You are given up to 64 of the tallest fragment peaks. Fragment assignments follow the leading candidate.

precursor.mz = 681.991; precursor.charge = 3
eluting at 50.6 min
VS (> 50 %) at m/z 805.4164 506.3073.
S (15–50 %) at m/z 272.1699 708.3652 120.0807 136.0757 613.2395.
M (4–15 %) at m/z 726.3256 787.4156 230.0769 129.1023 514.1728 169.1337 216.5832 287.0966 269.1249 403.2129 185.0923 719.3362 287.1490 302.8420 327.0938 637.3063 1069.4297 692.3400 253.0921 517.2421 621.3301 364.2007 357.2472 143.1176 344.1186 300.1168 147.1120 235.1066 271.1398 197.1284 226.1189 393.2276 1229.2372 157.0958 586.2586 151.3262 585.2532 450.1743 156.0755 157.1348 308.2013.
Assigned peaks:
  506.3073 y4
  621.3301 y5 +D
  708.3652 y6 +S
  805.4164 y7 +P
  403.2129 y7++
  514.1728 b4
  613.2395 b5 +V
  726.3256 b6 +I
  1069.4297 b10
  787.4156 y7-H2O
  450.1743 b4-CH4SO
  157.0958 PS-CO internal
  169.1337 VP-CO internal
  185.0923 PS internal
  197.1284 VP internal
  230.0769 ND internal
  253.0921 HD internal
  287.0966 GND internal
  300.1168 PSD internal
  344.1186 GNDG internal
  120.0807 imm. F
Call: NM(+15.99)HDVIGNDGAVPSDFRAL (0.90)
Monoisotopic mass: 2042.9480 Da; Intensity explained: 63%; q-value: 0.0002; Neutral mass: 2042.951 Da

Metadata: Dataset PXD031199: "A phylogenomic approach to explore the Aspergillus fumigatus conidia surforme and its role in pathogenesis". Sample conditions: material: conidial surface peptides (trypsin shaving); medium: potato dextrose agar. Protease: trypsin. The data come from Q Exactive HF.